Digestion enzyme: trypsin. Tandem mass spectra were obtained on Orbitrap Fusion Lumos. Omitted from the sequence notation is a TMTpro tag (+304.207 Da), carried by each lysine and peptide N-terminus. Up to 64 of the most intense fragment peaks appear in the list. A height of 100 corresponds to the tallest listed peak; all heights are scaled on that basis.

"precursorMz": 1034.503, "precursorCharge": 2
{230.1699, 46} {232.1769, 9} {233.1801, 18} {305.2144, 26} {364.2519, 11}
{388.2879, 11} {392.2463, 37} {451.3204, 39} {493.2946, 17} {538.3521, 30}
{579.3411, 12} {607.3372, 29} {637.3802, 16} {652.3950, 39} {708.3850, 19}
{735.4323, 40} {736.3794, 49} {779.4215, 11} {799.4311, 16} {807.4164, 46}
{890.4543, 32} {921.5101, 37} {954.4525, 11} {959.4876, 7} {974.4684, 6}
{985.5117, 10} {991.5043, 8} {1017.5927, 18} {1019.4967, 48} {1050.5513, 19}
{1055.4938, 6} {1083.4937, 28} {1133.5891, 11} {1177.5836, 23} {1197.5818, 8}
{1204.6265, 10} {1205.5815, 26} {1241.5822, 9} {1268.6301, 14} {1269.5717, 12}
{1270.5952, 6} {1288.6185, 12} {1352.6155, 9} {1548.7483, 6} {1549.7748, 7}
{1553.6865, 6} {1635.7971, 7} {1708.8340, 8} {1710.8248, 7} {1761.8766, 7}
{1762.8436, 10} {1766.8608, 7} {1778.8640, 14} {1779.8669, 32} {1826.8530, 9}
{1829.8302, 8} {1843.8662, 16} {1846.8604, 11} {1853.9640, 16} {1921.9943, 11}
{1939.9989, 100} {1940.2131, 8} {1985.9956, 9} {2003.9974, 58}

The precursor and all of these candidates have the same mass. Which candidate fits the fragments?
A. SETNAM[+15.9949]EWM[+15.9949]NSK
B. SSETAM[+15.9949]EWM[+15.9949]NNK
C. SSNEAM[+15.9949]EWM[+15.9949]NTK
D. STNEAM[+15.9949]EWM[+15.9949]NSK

Choose D, STNEAM[+15.9949]EWM[+15.9949]NSK.

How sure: very strong, 99%
Fragment matches:
  305.2144 tag ion
  364.2519 a1
  392.2463 b1
  451.3204 y1
  493.2946 b2
  538.3521 y2
  579.3411 a3
  607.3372 b3
  652.3950 y3
  708.3850 a4
  735.4323 y4-CH4SO
  736.3794 b4
  779.4215 a5
  799.4311 y4
  807.4164 b5
  890.4543 b6-CH4SO
  921.5101 y5-CH4SO
  954.4525 b6
  985.5117 y5
  1019.4967 b7-CH4SO
  1050.5513 y6-CH4SO
  1055.4938 a7
  1083.4937 b7
  1197.5818 y7-CH4SO
  1205.5815 b8-CH4SO
  1241.5822 a8
  1268.6301 y8-CH4SO
  1269.5717 b8
  1352.6155 b9-CH4SO
  1553.6865 b11-CH4SO